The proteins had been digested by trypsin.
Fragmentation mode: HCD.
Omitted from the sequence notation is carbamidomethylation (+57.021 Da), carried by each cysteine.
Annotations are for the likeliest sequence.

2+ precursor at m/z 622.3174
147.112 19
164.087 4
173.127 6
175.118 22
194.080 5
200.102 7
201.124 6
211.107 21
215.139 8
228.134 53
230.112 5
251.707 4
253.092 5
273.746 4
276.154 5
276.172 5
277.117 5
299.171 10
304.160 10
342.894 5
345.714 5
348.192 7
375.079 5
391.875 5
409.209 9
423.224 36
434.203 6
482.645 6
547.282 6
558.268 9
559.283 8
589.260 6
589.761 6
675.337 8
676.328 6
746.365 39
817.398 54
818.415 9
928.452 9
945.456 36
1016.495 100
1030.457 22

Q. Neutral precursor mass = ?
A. M = (m/z − 1.00728) × 2 = 1242.620 Da.

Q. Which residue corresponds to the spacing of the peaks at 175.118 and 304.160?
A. The step is 129.042; glutamate (E) has residue mass 129.043 and matches it.

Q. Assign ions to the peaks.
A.
y1 +R 175.118
y2 +E 304.160
y5 +ELE 675.337
y6 +A 746.365
y7 +A 817.398
y7^2+ 409.209
y8 +Q 945.456
y9 +A 1016.495
b2 +VQ 228.134
b3 +A 299.171
b2-NH3 211.107
internal-QA 200.102

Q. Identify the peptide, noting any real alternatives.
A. VQAQAAELEER
Estimated probability: 99%

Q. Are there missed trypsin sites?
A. No.

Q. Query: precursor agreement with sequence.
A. Calculated m/z 622.3175 implies an error of -0.1 ppm.

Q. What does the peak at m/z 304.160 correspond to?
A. m/z 304.160 is due to y2, that is, the last 2 residues (ER), charge 1+.